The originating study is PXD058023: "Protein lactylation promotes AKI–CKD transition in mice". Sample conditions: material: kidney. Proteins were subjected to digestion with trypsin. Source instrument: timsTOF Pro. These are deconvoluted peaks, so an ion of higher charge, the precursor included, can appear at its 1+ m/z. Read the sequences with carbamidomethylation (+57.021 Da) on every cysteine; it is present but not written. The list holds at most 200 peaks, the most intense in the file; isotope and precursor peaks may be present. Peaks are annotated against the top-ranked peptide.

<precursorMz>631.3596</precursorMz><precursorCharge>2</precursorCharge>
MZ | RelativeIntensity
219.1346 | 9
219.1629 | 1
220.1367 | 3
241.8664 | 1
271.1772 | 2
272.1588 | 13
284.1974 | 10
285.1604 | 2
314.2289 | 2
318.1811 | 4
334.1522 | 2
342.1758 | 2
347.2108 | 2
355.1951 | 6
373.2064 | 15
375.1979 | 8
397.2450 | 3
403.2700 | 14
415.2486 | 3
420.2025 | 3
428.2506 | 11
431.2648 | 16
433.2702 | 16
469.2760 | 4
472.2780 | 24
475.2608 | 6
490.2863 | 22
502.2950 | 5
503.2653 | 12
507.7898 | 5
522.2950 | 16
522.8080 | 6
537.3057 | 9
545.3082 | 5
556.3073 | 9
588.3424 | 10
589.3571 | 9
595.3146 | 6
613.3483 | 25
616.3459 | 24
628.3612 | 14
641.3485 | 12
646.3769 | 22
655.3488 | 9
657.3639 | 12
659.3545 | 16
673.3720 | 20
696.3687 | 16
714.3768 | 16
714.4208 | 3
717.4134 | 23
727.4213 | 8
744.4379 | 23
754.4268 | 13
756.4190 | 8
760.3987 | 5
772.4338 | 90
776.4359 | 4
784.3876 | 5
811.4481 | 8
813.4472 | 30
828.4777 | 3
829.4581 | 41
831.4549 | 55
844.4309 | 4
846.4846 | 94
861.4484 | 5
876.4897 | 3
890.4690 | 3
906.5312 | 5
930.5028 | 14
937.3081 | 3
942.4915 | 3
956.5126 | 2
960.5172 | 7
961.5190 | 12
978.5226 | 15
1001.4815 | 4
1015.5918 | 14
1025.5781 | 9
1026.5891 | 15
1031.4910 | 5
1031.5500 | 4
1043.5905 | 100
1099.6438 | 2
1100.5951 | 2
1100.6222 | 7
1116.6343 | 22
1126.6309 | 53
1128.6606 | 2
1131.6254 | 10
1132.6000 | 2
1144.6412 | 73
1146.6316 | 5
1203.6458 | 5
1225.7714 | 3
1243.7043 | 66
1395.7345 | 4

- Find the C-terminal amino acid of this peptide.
  That is valine (V).

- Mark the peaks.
    219.1346 y2 +TV
  433.2702 y3 +K(hib)
  490.2863 y4 +G
  589.3571 y5 +V
  646.3769 y6 +G
  717.4134 y7 +A
  831.4549 y9 +GG
  978.5226 y10 +F
  284.1974 b3 +IGL
  431.2648 b4 +F
  545.3082 b6 +GG
  616.3459 b7 +A
  673.3720 b8 +G
  772.4338 b9 +V
  829.4581 b10 +G
  1043.5905 b11 +K(hib)
  522.2950 b11^2+
  1144.6412 b12 +T
  415.2486 y3-H2O
  472.2780 y4-H2O
  628.3612 y6-H2O
  756.4190 y8-H2O
  813.4472 y9-H2O
  960.5172 y10-H2O
  537.3057 y11-H2O^2+
  655.3488 b8-H2O
  754.4268 b9-H2O
  811.4481 b10-H2O
  1025.5781 b11-H2O
  1126.6309 b12-H2O
  403.2700 a4
  744.4379 a9
  1015.5918 a11
  1116.6343 a12
  272.1588 int GK(hib)
  318.1811 int GLF
  355.1951 int GK(hib)T-H2O
  373.2064 int GK(hib)T
  428.2506 int GVGK(hib)
  220.1367 y2 13C

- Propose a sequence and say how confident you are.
  * IGLFGGAGVGK(hib)TV [fairly high]

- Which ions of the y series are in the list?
  y2, y3, y4, y5, y6, y7, y9 and y10.

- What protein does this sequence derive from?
  ATP synthase F(1) complex catalytic subunit beta, mitochondrial (Atp5f1b, P56480), residues 202 to 214.